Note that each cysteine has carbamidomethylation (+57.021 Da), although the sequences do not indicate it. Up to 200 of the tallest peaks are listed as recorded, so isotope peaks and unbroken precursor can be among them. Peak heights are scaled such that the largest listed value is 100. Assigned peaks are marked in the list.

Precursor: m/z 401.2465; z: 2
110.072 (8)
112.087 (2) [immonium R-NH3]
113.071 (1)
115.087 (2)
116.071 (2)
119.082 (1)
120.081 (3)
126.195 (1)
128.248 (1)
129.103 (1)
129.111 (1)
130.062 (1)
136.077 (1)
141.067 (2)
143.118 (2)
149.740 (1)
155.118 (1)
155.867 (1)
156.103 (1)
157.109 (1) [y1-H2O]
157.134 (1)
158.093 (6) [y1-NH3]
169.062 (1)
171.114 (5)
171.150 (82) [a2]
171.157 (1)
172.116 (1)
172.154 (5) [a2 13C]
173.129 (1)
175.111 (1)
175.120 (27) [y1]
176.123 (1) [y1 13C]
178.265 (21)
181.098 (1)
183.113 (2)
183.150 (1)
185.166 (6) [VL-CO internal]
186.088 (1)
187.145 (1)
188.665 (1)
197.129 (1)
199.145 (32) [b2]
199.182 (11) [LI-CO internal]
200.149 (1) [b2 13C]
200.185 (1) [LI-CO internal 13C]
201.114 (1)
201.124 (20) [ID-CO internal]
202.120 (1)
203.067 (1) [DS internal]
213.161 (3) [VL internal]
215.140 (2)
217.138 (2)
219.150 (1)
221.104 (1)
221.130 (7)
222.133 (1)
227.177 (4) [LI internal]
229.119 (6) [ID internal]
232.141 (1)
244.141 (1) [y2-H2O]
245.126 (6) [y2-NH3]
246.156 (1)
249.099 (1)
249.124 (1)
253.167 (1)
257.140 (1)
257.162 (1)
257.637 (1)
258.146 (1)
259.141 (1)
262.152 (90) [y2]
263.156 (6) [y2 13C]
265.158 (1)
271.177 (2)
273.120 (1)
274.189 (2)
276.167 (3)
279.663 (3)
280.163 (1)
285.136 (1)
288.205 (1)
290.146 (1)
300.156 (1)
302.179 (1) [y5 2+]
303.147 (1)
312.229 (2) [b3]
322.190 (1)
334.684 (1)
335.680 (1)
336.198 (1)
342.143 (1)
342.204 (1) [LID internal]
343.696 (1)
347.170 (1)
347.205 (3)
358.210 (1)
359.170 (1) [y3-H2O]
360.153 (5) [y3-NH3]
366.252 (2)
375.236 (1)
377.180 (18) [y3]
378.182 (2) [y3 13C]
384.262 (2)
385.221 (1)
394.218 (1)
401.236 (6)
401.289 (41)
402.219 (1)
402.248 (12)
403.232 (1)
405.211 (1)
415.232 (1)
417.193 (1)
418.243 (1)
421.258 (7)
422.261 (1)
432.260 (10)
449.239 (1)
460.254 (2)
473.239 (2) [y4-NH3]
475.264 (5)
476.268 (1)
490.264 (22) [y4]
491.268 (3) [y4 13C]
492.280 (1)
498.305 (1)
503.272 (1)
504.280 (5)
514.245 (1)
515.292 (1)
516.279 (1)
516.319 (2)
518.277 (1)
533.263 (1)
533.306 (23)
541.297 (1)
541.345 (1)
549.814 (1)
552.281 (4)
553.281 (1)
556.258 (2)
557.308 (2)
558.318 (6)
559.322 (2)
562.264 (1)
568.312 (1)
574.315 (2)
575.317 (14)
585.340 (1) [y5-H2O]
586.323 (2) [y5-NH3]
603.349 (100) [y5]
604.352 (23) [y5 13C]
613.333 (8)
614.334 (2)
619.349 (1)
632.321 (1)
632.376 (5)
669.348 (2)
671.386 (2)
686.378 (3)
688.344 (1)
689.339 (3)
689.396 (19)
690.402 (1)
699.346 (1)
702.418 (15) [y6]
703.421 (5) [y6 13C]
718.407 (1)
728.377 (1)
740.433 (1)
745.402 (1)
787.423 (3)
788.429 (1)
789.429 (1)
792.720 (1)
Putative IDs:
1. VVLIDSR (99%)
Chemical formula: C35H64N10O11; Intensity explained: 61%; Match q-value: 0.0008; Residues the ladder does not order: none

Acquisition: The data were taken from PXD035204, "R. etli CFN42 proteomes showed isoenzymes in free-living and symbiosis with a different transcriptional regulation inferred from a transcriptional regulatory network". The sample is from Rhizobium etli CFN 42. The sample: strain: CFN42; material: bacteroids from root nodules; setting: symbiosis with Phaseolus vulgaris; time: 18 days post-inoculation. Enzymatic digestion was performed using trypsin. Spectra were acquired by HCD fragmentation; the instrument was LTQ.